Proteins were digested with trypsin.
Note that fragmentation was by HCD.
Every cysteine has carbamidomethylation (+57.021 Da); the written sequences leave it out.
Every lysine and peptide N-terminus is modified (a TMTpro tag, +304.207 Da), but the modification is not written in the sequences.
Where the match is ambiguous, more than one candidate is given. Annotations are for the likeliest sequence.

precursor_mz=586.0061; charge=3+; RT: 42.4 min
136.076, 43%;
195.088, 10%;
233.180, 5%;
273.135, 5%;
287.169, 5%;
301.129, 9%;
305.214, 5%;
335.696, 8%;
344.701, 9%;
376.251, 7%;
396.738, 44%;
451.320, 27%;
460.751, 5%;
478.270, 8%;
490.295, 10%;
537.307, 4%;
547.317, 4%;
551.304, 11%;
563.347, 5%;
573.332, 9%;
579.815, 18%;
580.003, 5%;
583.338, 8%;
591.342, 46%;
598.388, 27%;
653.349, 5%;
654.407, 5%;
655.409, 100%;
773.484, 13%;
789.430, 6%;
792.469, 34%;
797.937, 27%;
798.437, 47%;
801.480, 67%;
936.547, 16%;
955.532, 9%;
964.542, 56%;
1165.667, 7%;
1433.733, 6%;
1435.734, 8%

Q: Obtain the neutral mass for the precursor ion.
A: The calculation (m/z − 1.00728) × 3 returns 1754.996 Da.

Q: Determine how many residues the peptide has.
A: 10 residues in total.

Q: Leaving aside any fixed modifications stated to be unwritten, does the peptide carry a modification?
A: The answer is no.

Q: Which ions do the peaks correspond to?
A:
m/z 451.320: y1
m/z 598.388: y2
m/z 655.409: y3
m/z 792.469: y4
m/z 396.738: y4^2
m/z 955.532: y5
m/z 478.270: y5^2
m/z 1165.667: y7
m/z 583.338: y7^2
m/z 376.251: b1
m/z 490.295: b2
m/z 591.342: b3
m/z 801.480: b5
m/z 964.542: b6
m/z 551.304: b7^2
m/z 579.815: b8^2
m/z 653.349: b9^2
m/z 573.332: b3-18
m/z 563.347: a3
m/z 773.484: a5
m/z 936.547: a6
m/z 580.003: prec-18^3
m/z 195.088: internal HG
m/z 273.135: internal YH-28
m/z 301.129: internal YH
m/z 136.076: imm(Y)
m/z 305.214: whole tag

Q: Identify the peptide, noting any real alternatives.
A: ANTPLYHGFK, probability 99%